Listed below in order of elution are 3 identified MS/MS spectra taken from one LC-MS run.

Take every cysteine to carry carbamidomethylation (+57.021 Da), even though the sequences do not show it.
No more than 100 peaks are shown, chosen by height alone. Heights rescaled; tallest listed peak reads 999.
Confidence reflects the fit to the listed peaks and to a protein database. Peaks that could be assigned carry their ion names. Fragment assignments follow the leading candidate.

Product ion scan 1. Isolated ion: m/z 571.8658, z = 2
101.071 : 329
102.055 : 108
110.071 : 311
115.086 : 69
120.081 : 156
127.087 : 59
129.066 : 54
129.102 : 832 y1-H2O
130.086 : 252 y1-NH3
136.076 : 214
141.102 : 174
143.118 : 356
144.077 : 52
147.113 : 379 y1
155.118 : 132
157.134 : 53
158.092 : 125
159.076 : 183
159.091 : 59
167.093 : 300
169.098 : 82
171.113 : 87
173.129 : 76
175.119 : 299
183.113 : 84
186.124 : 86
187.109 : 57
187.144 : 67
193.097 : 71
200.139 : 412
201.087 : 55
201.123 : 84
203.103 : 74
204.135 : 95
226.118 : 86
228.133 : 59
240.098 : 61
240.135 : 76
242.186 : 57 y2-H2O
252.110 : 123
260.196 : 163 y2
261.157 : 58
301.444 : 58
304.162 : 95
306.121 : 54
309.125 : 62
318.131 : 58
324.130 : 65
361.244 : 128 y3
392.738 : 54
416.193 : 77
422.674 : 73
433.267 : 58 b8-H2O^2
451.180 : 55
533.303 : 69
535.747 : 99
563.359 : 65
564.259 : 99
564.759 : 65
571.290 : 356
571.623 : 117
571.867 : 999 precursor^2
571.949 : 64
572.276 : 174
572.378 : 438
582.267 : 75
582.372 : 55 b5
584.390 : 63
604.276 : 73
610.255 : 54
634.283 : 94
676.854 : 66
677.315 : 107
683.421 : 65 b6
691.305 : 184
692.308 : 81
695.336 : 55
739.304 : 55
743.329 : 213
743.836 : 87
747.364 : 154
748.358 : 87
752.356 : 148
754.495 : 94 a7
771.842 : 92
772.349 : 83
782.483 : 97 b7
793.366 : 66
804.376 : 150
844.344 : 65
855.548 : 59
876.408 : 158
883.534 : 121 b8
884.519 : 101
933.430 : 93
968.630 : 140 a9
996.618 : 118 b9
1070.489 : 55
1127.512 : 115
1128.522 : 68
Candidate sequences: {"RKTPVTVTLK": "95%"}

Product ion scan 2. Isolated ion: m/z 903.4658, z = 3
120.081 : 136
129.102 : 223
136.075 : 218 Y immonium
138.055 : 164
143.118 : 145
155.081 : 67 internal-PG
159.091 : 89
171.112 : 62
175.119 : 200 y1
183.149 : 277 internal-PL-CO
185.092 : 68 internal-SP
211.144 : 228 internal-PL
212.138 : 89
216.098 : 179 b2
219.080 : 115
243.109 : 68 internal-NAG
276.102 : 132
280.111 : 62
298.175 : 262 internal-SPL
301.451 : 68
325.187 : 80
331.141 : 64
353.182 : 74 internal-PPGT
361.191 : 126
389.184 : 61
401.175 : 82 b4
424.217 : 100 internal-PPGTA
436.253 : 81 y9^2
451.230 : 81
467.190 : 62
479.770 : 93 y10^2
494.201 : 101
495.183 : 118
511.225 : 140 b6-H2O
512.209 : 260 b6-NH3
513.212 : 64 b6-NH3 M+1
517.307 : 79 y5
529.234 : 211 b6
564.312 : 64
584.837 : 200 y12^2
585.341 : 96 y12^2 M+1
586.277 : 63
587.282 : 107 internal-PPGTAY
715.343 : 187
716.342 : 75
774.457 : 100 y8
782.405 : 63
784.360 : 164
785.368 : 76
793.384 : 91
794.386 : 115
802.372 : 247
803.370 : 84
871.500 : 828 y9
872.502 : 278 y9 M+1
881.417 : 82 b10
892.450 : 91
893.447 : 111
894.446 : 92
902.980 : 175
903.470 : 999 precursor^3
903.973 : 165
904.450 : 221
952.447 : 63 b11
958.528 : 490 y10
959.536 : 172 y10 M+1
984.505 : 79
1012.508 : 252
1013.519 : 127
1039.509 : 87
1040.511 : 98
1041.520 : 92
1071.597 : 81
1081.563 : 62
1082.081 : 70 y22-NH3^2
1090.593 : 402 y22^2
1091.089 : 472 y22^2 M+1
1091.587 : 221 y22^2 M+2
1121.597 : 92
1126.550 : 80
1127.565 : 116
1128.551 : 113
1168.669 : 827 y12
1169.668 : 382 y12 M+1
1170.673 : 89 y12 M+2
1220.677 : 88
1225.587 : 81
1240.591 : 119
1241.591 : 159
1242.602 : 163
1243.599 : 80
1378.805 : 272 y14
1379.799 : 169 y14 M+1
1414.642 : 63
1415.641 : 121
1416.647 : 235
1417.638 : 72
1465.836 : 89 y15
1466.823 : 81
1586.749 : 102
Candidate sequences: {"NTNAGAPPGTAYQSPLPLSPGSLSALAR": "90%"}

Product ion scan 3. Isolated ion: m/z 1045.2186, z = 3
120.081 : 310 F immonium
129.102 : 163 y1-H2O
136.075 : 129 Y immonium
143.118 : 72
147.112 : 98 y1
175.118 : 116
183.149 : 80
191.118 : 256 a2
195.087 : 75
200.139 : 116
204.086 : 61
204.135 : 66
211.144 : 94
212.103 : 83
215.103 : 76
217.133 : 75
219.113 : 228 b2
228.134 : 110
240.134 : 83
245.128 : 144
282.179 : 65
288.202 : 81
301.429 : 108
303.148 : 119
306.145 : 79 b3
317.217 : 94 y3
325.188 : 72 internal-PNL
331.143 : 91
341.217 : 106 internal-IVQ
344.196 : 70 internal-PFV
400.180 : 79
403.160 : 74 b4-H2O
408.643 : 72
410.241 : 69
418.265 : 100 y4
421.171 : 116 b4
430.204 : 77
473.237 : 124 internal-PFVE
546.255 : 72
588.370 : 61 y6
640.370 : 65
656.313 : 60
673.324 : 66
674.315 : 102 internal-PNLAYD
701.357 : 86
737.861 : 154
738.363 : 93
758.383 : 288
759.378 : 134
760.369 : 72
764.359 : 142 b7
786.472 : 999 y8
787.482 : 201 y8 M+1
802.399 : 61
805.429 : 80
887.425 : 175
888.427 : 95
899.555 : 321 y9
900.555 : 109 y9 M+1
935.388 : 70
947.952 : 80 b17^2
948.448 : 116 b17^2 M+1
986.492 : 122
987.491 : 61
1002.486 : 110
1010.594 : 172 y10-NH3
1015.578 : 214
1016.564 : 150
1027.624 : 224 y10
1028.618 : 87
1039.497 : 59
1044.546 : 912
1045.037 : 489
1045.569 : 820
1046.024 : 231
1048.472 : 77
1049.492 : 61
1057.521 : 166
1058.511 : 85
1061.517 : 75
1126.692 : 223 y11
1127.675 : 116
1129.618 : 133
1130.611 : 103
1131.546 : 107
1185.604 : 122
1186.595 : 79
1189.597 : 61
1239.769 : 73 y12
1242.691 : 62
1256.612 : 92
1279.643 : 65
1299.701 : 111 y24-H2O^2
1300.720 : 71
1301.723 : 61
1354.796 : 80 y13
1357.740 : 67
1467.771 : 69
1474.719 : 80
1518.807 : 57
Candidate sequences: {"AFSDPFVEAEKPNLAYDIVQLPTGLTGIK": "99%"}

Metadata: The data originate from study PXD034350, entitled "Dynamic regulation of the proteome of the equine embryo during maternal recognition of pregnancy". The sample comes from Equus caballus. The study examines how the proteome and transcriptome of the equine embryo change during maternal recognition of pregnancy. Embryos were collected by uterine flushing from mares on days 10 to 13 after ovulation, and proteins were compared mainly between small (≤5 mm) and large (≥7 mm) embryos. Recorded for this sample: material: embryo (conceptus). Protease: trypsin. The peptide ions were fragmented by HCD; the mass spectrometer was Q Exactive HF.